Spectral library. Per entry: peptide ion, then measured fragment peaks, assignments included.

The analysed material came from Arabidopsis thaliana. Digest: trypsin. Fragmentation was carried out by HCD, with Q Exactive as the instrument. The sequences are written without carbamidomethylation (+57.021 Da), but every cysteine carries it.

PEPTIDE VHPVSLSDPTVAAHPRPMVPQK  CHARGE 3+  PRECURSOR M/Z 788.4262
m/z = 120.080 | intensity = 43
m/z = 129.102 | intensity = 18 | annotation = y1-H2O
m/z = 147.112 | intensity = 36 | annotation = y1
m/z = 164.118 | intensity = 97
m/z = 166.061 | intensity = 560
m/z = 169.134 | intensity = 232 | annotation = internal-PV-CO
m/z = 173.128 | intensity = 40 | annotation = internal-SL-CO
m/z = 175.119 | intensity = 39
m/z = 186.087 | intensity = 91
m/z = 197.128 | intensity = 136 | annotation = internal-PV
m/z = 201.123 | intensity = 63 | annotation = internal-SL
m/z = 209.140 | intensity = 250 | annotation = a2
m/z = 220.108 | intensity = 468
m/z = 226.119 | intensity = 85 | annotation = internal-PQ
m/z = 237.134 | intensity = 1000 | annotation = b2
m/z = 263.114 | intensity = 35
m/z = 266.150 | intensity = 66 | annotation = internal-PVS-H2O
m/z = 275.171 | intensity = 17 | annotation = y2
m/z = 284.160 | intensity = 166 | annotation = internal-PVS
m/z = 337.188 | intensity = 17
m/z = 351.240 | intensity = 19
m/z = 369.251 | intensity = 33
m/z = 372.224 | intensity = 243 | annotation = y3
m/z = 379.237 | intensity = 64
m/z = 397.246 | intensity = 56 | annotation = internal-PVSL
m/z = 403.185 | intensity = 56 | annotation = internal-SLSD
m/z = 464.081 | intensity = 37
m/z = 577.310 | intensity = 17 | annotation = internal-PTVAAH
m/z = 581.295 | intensity = 54
m/z = 599.304 | intensity = 170 | annotation = internal-PVSLSD
m/z = 695.739 | intensity = 19
m/z = 699.390 | intensity = 46 | annotation = y6
m/z = 749.736 | intensity = 32
m/z = 756.420 | intensity = 36
m/z = 756.911 | intensity = 17
m/z = 764.923 | intensity = 277 | annotation = y14++
m/z = 822.440 | intensity = 31 | annotation = y15++
m/z = 824.441 | intensity = 20 | annotation = b16-NH3++
m/z = 835.429 | intensity = 18 | annotation = b8
m/z = 865.960 | intensity = 50 | annotation = y16++
m/z = 878.462 | intensity = 47
m/z = 885.228 | intensity = 42
m/z = 922.499 | intensity = 18 | annotation = y17++
m/z = 952.539 | intensity = 302 | annotation = y8
m/z = 966.009 | intensity = 124 | annotation = y18++
m/z = 979.484 | intensity = 18
m/z = 991.021 | intensity = 17
m/z = 1015.544 | intensity = 40 | annotation = y19++
m/z = 1055.566 | intensity = 34 | annotation = y20-NH3++
m/z = 1064.071 | intensity = 226 | annotation = y20++
m/z = 1089.602 | intensity = 115 | annotation = y9
m/z = 1129.376 | intensity = 30
m/z = 1129.638 | intensity = 36
m/z = 1157.619 | intensity = 70
m/z = 1160.637 | intensity = 91 | annotation = y10
m/z = 1175.604 | intensity = 63
m/z = 1231.670 | intensity = 166 | annotation = y11
m/z = 1243.408 | intensity = 51
m/z = 1330.753 | intensity = 37 | annotation = y12
m/z = 1528.837 | intensity = 270 | annotation = y14
m/z = 1643.869 | intensity = 49 | annotation = y15
m/z = 1727.931 | intensity = 18
m/z = 1730.898 | intensity = 77 | annotation = y16
m/z = 1755.913 | intensity = 37
Reliability: near certain, 99%

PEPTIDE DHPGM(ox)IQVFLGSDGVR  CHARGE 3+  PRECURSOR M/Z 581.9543
m/z = 120.081 | intensity = 748 | annotation = immonium F
m/z = 173.092 | intensity = 111
m/z = 175.119 | intensity = 202 | annotation = y1
m/z = 233.166 | intensity = 106
m/z = 253.093 | intensity = 209 | annotation = b2
m/z = 302.118 | intensity = 90 | annotation = internal-PGM(ox)
m/z = 331.208 | intensity = 528 | annotation = y3
m/z = 334.150 | intensity = 74 | annotation = b6++
m/z = 366.178 | intensity = 65
m/z = 398.177 | intensity = 83 | annotation = b7++
m/z = 447.711 | intensity = 76 | annotation = b8++
m/z = 554.203 | intensity = 451 | annotation = b5
m/z = 565.794 | intensity = 65
m/z = 590.289 | intensity = 1000 | annotation = y6
m/z = 667.289 | intensity = 185 | annotation = b6
m/z = 703.374 | intensity = 506 | annotation = y7
m/z = 795.349 | intensity = 326 | annotation = b7
m/z = 850.441 | intensity = 412 | annotation = y8
m/z = 894.421 | intensity = 226 | annotation = b8
m/z = 949.510 | intensity = 190 | annotation = y9
m/z = 1041.487 | intensity = 84 | annotation = b9
Reliability: near certain, 98%

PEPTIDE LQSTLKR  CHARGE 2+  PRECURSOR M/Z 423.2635
m/z = 129.103 | intensity = 127
m/z = 131.118 | intensity = 382
m/z = 158.092 | intensity = 14 | annotation = y1-NH3
m/z = 159.112 | intensity = 33
m/z = 175.119 | intensity = 337 | annotation = y1
m/z = 187.960 | intensity = 33
m/z = 189.956 | intensity = 15
m/z = 197.128 | intensity = 16
m/z = 208.097 | intensity = 76
m/z = 225.123 | intensity = 126 | annotation = b2-NH3
m/z = 242.150 | intensity = 186 | annotation = b2
m/z = 242.186 | intensity = 42 | annotation = internal-LK
m/z = 249.959 | intensity = 31
m/z = 250.961 | intensity = 59
m/z = 259.177 | intensity = 16 | annotation = y4++
m/z = 269.160 | intensity = 10
m/z = 269.887 | intensity = 18
m/z = 283.942 | intensity = 12
m/z = 284.160 | intensity = 11
m/z = 284.946 | intensity = 13
m/z = 286.188 | intensity = 49 | annotation = y2-NH3
m/z = 294.144 | intensity = 10
m/z = 302.693 | intensity = 43 | annotation = y5++
m/z = 303.216 | intensity = 63 | annotation = y2
m/z = 329.182 | intensity = 14 | annotation = b3
m/z = 329.892 | intensity = 11
m/z = 343.944 | intensity = 12
m/z = 344.949 | intensity = 46
m/z = 345.866 | intensity = 26
m/z = 348.712 | intensity = 15
m/z = 349.205 | intensity = 45
m/z = 357.717 | intensity = 139 | annotation = y6-H2O++
m/z = 358.210 | intensity = 204 | annotation = y6-NH3++
m/z = 366.721 | intensity = 17 | annotation = y6++
m/z = 396.739 | intensity = 16
m/z = 399.270 | intensity = 13 | annotation = y3-NH3
m/z = 405.746 | intensity = 92
m/z = 416.299 | intensity = 64 | annotation = y3
m/z = 517.347 | intensity = 153 | annotation = y4
m/z = 560.355 | intensity = 10
m/z = 586.370 | intensity = 42 | annotation = y5-H2O
m/z = 587.355 | intensity = 82 | annotation = y5-NH3
m/z = 604.379 | intensity = 1000 | annotation = y5
m/z = 714.427 | intensity = 30 | annotation = y6-H2O
m/z = 715.413 | intensity = 166 | annotation = y6-NH3
m/z = 732.438 | intensity = 191 | annotation = y6
m/z = 743.414 | intensity = 10
Reliability: near certain, 99%

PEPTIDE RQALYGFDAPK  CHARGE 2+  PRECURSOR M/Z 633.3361
m/z = 120.081 | intensity = 96 | annotation = immonium F
m/z = 129.094 | intensity = 12
m/z = 129.102 | intensity = 215 | annotation = y1-H2O
m/z = 130.086 | intensity = 70 | annotation = y1-NH3
m/z = 133.042 | intensity = 36
m/z = 136.075 | intensity = 57 | annotation = immonium Y
m/z = 141.102 | intensity = 20 | annotation = internal-AP-CO
m/z = 147.103 | intensity = 12
m/z = 147.113 | intensity = 203 | annotation = y1
m/z = 157.108 | intensity = 40
m/z = 169.097 | intensity = 32 | annotation = internal-AP
m/z = 175.118 | intensity = 43
m/z = 177.102 | intensity = 15
m/z = 187.108 | intensity = 11
m/z = 201.123 | intensity = 33
m/z = 209.128 | intensity = 14
m/z = 226.120 | intensity = 12
m/z = 226.155 | intensity = 192 | annotation = y2-H2O
m/z = 227.139 | intensity = 13 | annotation = y2-NH3
m/z = 244.165 | intensity = 629 | annotation = y2
m/z = 263.103 | intensity = 13 | annotation = internal-FD
m/z = 303.113 | intensity = 13
m/z = 306.882 | intensity = 19
m/z = 315.202 | intensity = 170 | annotation = y3
m/z = 316.150 | intensity = 10
m/z = 320.125 | intensity = 54 | annotation = internal-GFD
m/z = 328.199 | intensity = 20
m/z = 343.141 | intensity = 14
m/z = 382.859 | intensity = 568
m/z = 390.147 | intensity = 11
m/z = 430.230 | intensity = 12 | annotation = y4
m/z = 441.296 | intensity = 14 | annotation = a4
m/z = 469.290 | intensity = 64 | annotation = b4
m/z = 476.848 | intensity = 168
m/z = 483.190 | intensity = 19 | annotation = internal-YGFD
m/z = 592.270 | intensity = 13
m/z = 615.376 | intensity = 14
m/z = 624.334 | intensity = 18 | annotation = precursor-H2O++
m/z = 624.830 | intensity = 38 | annotation = precursor-NH3++
m/z = 689.369 | intensity = 107 | annotation = b6
m/z = 730.400 | intensity = 34
m/z = 801.436 | intensity = 42
m/z = 808.451 | intensity = 38 | annotation = a7
m/z = 836.436 | intensity = 34 | annotation = b7
m/z = 848.449 | intensity = 14
m/z = 851.366 | intensity = 17
m/z = 853.468 | intensity = 18
m/z = 872.477 | intensity = 11
m/z = 879.480 | intensity = 68
m/z = 934.440 | intensity = 116 | annotation = b8-NH3
m/z = 951.467 | intensity = 1000 | annotation = b8
m/z = 994.513 | intensity = 44 | annotation = a9
m/z = 1005.496 | intensity = 14
m/z = 1022.505 | intensity = 250 | annotation = b9
Reliability: near certain, 99%

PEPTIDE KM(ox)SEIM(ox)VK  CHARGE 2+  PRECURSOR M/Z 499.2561
m/z = 129.102 | intensity = 1000 | annotation = y1-H2O
m/z = 130.087 | intensity = 202 | annotation = y1-NH3
m/z = 136.075 | intensity = 30
m/z = 147.113 | intensity = 281 | annotation = y1
m/z = 158.092 | intensity = 33
m/z = 167.118 | intensity = 84
m/z = 175.119 | intensity = 53
m/z = 177.102 | intensity = 47
m/z = 195.113 | intensity = 47
m/z = 212.139 | intensity = 180 | annotation = b2-CH4SO
m/z = 217.044 | intensity = 41
m/z = 228.172 | intensity = 32 | annotation = y2-H2O
m/z = 235.076 | intensity = 31
m/z = 238.962 | intensity = 37
m/z = 246.159 | intensity = 30
m/z = 246.180 | intensity = 156 | annotation = y2
m/z = 259.111 | intensity = 41 | annotation = b2-NH3
m/z = 261.128 | intensity = 30
m/z = 265.937 | intensity = 42
m/z = 267.891 | intensity = 25
m/z = 270.901 | intensity = 105
m/z = 280.888 | intensity = 26
m/z = 306.872 | intensity = 29
m/z = 314.871 | intensity = 47
m/z = 328.868 | intensity = 37
m/z = 329.219 | intensity = 84 | annotation = y3-CH4SO
m/z = 332.883 | intensity = 90
m/z = 345.870 | intensity = 167
m/z = 345.919 | intensity = 311
m/z = 360.821 | intensity = 613
m/z = 361.881 | intensity = 36
m/z = 364.117 | intensity = 35
m/z = 379.803 | intensity = 37
m/z = 391.823 | intensity = 36
m/z = 393.219 | intensity = 121 | annotation = y3
m/z = 400.755 | intensity = 100
m/z = 408.230 | intensity = 31
m/z = 413.206 | intensity = 27
m/z = 426.747 | intensity = 45
m/z = 435.259 | intensity = 147
m/z = 439.806 | intensity = 187
m/z = 442.306 | intensity = 75 | annotation = y4-CH4SO
m/z = 458.745 | intensity = 230
m/z = 467.257 | intensity = 480 | annotation = precursor-CH4SO++
m/z = 477.201 | intensity = 47
m/z = 490.744 | intensity = 36 | annotation = precursor-NH3++
m/z = 492.217 | intensity = 53 | annotation = b4
m/z = 506.303 | intensity = 76 | annotation = y4
m/z = 605.300 | intensity = 156 | annotation = b5
m/z = 624.339 | intensity = 41
m/z = 658.379 | intensity = 248 | annotation = y6-CH4SO
m/z = 688.336 | intensity = 86 | annotation = b6-CH4SO
m/z = 722.375 | intensity = 287 | annotation = y6
m/z = 723.393 | intensity = 90
m/z = 741.415 | intensity = 252
m/z = 787.407 | intensity = 42 | annotation = b7-CH4SO
m/z = 788.400 | intensity = 30
m/z = 805.413 | intensity = 400 | annotation = y7-CH4SO
m/z = 869.407 | intensity = 49 | annotation = y7
Reliability: near certain, 99%